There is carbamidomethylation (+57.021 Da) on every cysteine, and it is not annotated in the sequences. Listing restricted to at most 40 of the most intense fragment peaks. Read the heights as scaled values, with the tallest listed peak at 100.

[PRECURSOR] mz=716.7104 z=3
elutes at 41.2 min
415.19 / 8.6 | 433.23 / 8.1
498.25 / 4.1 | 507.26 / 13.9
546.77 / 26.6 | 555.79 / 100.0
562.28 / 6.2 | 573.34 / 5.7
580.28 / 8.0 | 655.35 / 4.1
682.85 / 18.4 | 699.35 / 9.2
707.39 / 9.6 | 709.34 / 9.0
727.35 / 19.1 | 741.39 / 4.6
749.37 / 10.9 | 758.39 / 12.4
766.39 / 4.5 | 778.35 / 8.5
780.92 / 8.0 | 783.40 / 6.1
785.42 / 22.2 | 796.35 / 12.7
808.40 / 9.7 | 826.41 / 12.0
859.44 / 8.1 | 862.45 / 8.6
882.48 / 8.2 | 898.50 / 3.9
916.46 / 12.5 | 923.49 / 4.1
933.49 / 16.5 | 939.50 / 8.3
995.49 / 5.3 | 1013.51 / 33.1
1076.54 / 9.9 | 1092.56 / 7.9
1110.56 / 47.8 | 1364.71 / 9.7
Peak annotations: 498.25 -> y13-H2O(2+); 507.26 -> y13(2+); 546.77 -> y14-H2O(2+); 555.79 -> y14(2+); 580.28 -> internal-PYATF; 727.35 -> internal-PYATFF; 758.39 -> y10; 859.44 -> y11; 916.46 -> y12; 939.50 -> b8; 995.49 -> y13-H2O; 1013.51 -> y13; 1092.56 -> y14-H2O; 1110.56 -> y14
Likeliest peptide: LVPYATFFVPPGTGGGGGGTPAK (0.90)
Error: +2.0 ppm
Matched intensity: 56%
Bond coverage: 6 of 22
Precursor neutral mass: 2147.109 Da

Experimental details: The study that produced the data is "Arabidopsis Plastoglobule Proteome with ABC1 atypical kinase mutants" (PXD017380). The sample analysed here came from Arabidopsis thaliana. Sample conditions: strain: Col-0; time: 2.5 weeks growth; medium: soil, 16 hour photoperiod. Proteins were cut into peptides with trypsin. Acquisition was done on Q Exactive.